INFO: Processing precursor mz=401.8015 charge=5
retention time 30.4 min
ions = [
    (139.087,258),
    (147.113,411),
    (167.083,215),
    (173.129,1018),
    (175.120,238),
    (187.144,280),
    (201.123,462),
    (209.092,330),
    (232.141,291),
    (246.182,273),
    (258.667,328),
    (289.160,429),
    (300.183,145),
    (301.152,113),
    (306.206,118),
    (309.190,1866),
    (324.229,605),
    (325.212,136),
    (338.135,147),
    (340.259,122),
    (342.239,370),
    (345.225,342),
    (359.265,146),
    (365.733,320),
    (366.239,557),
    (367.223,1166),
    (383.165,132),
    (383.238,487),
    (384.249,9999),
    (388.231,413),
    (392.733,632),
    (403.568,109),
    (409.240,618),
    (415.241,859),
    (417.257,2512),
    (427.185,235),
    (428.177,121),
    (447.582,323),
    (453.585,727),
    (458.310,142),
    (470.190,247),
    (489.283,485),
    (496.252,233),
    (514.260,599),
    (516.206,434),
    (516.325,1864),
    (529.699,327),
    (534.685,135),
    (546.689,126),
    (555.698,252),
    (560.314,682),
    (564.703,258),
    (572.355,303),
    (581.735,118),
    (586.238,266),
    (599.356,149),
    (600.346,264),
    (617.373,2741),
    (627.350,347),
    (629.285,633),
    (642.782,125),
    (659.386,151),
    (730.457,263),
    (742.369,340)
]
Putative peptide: NKEDC(+57.02)DERDLLTVNRK, probability 0.99
Modifications: carbamidomethylation on C5 | Theoretical neutral mass: 2003.9695 Da | Mass error: +0.8 ppm | Bond coverage: 7 of 15 | Source protein: Mis18-binding protein 1 (MIS18BP1, Q6P0N0) | Residues: 710-725 | Protein's organism: Homo sapiens | Measured neutral mass: 2003.971 Da
Fragment ions: 147.113 [y(1)], 258.667 [y(4)^2+], 300.183 [y(5)-H2O^2+], 309.190 [y(5)^2+], 365.733 [y(6)^2+], 415.241 [y(10)^3+], 417.257 [y(3)], 453.585 [y(11)^3+], 470.190 [b(4)-NH3], 514.260 [ERDL internal], 516.206 [DERD internal], 516.325 [y(4)], 600.346 [y(5)-NH3], 617.373 [y(5)], 730.457 [y(6)]

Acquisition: The analysed material came from Homo sapiens. Sample conditions: strain: U2OS; treatment: hydroxyurea; time: 24 h; extract: His10-SUMO-2 conjugate purification (denaturing). Enzyme: trypsin. The spectra were recorded with HCD fragmentation.